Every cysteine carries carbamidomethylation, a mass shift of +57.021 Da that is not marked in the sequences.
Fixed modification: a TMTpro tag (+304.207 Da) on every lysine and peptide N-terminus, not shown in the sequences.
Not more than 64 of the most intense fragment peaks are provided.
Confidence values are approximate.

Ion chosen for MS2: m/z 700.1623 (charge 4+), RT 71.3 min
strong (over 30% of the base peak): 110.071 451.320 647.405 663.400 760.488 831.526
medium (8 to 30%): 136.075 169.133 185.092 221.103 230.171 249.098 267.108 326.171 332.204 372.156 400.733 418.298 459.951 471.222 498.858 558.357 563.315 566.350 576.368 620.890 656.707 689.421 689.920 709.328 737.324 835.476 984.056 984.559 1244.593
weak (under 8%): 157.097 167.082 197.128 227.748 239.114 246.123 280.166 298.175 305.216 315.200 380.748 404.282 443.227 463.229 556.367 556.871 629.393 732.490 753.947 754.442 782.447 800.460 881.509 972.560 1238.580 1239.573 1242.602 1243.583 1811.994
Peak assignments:
m/z 110.07: immonium H
m/z 136.08: immonium Y
m/z 157.10: int PS-28
m/z 167.08: int PS-18
m/z 185.09: int PS
m/z 239.11: int EH-28
m/z 249.10: int EH-18
m/z 267.11: int EH
m/z 280.17: int PSI-18
m/z 298.18: int PSI
m/z 305.22: tag ion
m/z 418.30: b1
m/z 451.32: y1
m/z 459.95: y6^3+
m/z 498.86: y3^2+
m/z 556.37: y4^2+
m/z 556.87: y4^2+ isotope
m/z 558.36: b3-18
m/z 576.37: b3
m/z 620.89: y5^2+
m/z 629.39: b4-18
m/z 647.41: b4
m/z 689.42: y6^2+
m/z 689.92: y6^2+ isotope
m/z 732.49: a5
m/z 753.95: y7^2+
m/z 754.44: y7^2+ isotope
m/z 760.49: b5
m/z 831.53: b6
m/z 835.48: y8^2+
m/z 984.06: y11^2+
Likeliest peptide: LASALAPSIYEHEDIKK [firm, 99%]
Calculated mass: 2796.6207 Da; Precursor error: -0.2 ppm; Backbone bonds with an ion: 12 of 16; Protein match: DNA replication licensing factor MCM4 (MCM4, P33991); Location: 462-478; Protein's organism: Homo sapiens; Precursor neutral mass: 2796.620 Da; Order not fixed by the main ion series: A2-S3, P7-I9, I15-K16

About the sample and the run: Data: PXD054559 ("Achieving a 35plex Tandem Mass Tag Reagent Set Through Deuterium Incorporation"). The sample derives from Homo sapiens. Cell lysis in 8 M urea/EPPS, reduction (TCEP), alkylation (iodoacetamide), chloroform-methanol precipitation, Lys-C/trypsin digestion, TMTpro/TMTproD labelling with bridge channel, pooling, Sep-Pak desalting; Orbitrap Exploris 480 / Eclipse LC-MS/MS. Recorded for this sample: material: cells. Enzyme used for proteolysis: trypsin. The fragmentation method was HCD.